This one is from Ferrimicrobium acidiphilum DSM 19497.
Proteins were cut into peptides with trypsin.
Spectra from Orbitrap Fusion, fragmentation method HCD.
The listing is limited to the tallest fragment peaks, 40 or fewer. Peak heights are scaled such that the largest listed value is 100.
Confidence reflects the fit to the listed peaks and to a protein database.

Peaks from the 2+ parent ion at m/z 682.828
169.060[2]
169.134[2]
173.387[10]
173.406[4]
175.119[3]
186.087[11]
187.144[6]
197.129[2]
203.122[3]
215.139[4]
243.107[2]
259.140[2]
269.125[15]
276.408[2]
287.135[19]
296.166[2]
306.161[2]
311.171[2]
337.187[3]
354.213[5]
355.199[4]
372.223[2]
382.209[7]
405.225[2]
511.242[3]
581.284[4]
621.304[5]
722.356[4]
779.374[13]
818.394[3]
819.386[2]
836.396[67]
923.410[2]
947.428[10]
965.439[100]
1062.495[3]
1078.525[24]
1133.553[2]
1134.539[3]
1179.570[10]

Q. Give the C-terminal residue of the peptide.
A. That is arginine (R).

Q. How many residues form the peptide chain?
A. 13 amino acid residues.

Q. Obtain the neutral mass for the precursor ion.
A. 1363.641 Da, which is the difference m/z − 1.00728 multiplied by 2.

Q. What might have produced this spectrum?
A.
1) ANTIEGGTSEVMR (high, 99%)

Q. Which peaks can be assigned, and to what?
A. b2-NH3 (169.060), y1 (175.119), b2 (186.087), TI-CO internal (187.144), TI-H2O internal (197.129), TI internal (215.139), a3 (259.140), b3-H2O (269.125), b3 (287.135), y2 (306.161), b4-H2O (382.209), y3 (405.225), y11-H2O++ (581.284), y5 (621.304), y6 (722.356), y7 (779.374), y8 (836.396), y9-H2O (947.428), y9 (965.439), y10 (1078.525), y11 (1179.570)

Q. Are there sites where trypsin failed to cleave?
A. Zero missed sites.

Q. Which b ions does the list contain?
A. b2 and b3.

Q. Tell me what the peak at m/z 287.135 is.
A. The peak at m/z 287.135 belongs to b3, i.e. the first 3 residues (ANT), charge 1+.

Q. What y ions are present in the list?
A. y1, y2, y3, y5, y6, y7, y8, y9, y10 and y11.